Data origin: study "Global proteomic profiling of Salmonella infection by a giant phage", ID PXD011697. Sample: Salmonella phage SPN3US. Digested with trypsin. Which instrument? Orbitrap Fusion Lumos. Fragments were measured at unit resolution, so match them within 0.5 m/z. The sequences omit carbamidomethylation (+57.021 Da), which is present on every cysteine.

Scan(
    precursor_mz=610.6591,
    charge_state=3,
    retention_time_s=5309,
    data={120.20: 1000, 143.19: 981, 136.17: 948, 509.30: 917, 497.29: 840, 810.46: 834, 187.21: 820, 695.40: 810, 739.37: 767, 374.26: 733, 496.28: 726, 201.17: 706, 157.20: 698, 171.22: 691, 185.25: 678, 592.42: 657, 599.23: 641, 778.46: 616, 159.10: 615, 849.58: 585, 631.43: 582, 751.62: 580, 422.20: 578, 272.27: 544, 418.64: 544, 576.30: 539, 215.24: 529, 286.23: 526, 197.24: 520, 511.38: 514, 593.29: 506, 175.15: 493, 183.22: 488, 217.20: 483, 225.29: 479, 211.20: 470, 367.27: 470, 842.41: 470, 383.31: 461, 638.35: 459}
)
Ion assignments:
576.30 → y6
739.37 → y7
810.46 → y8
367.27 → b3
496.28 → b4
842.41 → b17++
225.29 → a2
136.17 → immonium Y
Matches:
1) [+26.0157]-LLNEPTAAAIAYGLDSGK, probability 40%